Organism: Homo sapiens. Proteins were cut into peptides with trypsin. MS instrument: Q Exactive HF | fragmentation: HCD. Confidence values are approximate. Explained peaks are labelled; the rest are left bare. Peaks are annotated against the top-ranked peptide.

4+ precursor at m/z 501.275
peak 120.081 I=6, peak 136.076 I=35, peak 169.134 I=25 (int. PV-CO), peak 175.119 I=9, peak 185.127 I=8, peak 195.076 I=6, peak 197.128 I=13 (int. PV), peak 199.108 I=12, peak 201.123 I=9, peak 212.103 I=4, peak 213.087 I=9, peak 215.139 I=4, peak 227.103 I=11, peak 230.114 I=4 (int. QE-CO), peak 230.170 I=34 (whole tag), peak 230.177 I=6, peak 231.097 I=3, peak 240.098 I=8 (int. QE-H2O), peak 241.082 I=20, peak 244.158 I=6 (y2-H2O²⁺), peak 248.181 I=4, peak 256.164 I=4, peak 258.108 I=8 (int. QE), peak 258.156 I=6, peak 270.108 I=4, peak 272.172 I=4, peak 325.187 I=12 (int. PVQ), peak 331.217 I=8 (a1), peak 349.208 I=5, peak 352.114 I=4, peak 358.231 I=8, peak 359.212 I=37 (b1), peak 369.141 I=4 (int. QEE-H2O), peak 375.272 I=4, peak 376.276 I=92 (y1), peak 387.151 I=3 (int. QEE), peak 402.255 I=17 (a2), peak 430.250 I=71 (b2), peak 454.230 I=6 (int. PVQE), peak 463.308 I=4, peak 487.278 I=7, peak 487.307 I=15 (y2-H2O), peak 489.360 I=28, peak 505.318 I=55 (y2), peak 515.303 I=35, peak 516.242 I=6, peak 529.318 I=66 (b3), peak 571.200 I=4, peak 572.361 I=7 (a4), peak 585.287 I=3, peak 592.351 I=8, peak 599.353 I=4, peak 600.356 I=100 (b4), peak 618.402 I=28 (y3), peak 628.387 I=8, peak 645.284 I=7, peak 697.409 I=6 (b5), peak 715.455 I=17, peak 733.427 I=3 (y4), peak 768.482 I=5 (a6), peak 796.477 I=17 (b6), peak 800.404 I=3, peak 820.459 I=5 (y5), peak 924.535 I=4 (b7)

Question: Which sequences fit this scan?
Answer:
1. (+229.16)-EAVAPVQEESDLEK(+229.16) (confidence 0.99)

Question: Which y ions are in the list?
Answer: y1, y2, y3, y4 and y5.

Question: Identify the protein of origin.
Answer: Cytoplasmic dynein 1 intermediate chain 2 (DYNC1I2, Q13409), residues 42 to 55.